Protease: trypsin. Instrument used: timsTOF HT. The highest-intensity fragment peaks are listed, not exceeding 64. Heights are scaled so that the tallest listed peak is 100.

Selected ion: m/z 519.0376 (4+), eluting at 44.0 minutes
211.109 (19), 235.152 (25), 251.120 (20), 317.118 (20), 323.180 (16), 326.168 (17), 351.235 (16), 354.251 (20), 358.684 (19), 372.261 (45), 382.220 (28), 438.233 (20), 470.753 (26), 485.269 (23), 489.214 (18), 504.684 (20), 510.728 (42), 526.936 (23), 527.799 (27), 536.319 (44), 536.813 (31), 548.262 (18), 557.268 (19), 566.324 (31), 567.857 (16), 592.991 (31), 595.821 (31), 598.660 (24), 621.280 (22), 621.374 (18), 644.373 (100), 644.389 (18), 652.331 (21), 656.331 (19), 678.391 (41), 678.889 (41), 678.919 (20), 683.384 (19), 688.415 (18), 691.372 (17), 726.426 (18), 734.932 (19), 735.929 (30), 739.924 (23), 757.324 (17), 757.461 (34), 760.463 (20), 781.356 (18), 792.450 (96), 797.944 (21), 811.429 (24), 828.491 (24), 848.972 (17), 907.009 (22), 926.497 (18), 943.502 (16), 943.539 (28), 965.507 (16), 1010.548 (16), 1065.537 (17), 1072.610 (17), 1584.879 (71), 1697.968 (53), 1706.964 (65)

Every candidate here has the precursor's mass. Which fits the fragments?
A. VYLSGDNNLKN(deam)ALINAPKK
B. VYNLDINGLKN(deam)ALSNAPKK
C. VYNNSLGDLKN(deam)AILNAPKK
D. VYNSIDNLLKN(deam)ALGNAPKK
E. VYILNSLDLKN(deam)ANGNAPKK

Which one? B, VYNLDINGLKN(deam)ALSNAPKK. Matched b and y ions stand at 1 for A, 12 for B, 3 for C, 3 for D and 1 for E.

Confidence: fairly high
Fragment assignments:
644.373	y6
792.450	y15^2
372.261	y3
536.319	y10^2
678.889	y13^2 isotope
678.391	y13^2
757.461	y7
566.324	y16^3
943.539	y9
527.799	y10-NH3^2
828.491	y8
354.251	y3-H2O
734.932	y14^2
726.426	y14-NH3^2
621.374	y12^2
926.497	y9-NH3
848.972	y16^2